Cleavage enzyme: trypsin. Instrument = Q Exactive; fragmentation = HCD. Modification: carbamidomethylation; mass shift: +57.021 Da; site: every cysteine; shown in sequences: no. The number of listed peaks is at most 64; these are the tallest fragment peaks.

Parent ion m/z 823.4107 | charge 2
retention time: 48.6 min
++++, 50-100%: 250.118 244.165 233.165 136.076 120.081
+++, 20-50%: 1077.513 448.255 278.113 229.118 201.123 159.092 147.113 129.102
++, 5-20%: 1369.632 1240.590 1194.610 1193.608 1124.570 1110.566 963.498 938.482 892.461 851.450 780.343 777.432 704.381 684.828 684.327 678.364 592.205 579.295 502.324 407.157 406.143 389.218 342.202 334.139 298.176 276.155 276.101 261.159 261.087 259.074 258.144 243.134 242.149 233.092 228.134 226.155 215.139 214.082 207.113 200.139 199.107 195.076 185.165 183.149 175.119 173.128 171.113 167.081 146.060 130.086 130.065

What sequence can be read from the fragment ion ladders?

A precursor at m/z 823.4107 with charge 2+ means a neutral mass of 1644.807 Da.

y ladder (C-terminus first), start = water + proton (19.018):
y1 147.113: +128.095 = K
y2 244.165: +97.052 = P
y4 448.255: +204.090 = a gap that could be F + G
y5 579.295: +131.040 = M
y6 678.364: +99.069 = V
y7 777.432: +99.068 = V
y8 892.461: +115.029 = D
y9 963.498: +71.037 = A
y10 1110.566: +147.068 = F
From the end of the y ladder to the whole peptide (MH+): 535.25 = an open gap

b ladder, read from the N-terminal end, beginning with a proton (1.007):
b2 261.159: +260.152 = a gap that could be F + L/I
b3 389.218: +128.059 = Q

Between the cleavages of b 389.218 and y 1110.566, by the precursor mass: 147.04 = M(+15.99)

That gives <260.152>QM[Oxidation]FADVVM<204.090>PK; these steps do not settle the rest.

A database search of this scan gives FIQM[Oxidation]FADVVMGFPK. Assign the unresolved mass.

Gap 260.152 -> FI (260.152)
Gap 204.090 -> GF (204.090)
Its calculated mass is 1644.804 Da, and the precursor gives 1644.807.

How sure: 0.99
Peak annotations: imm F 120.081; y1-H2O 129.102; y1-NH3 130.086; y1 147.113; y2-H2O 226.155; a2 233.165; y2 244.165; b2 261.159; internal FAD 334.139; b3 389.218; y4 448.255; y5 579.295; y6 678.364; y12-H2O 2+ 684.327; y12-H2O 2+ isotope 684.828; y7 777.432; y8 892.461; y9 963.498; y10 1110.566; y11-CH4SO 1193.608; y11-CH4SO isotope 1194.610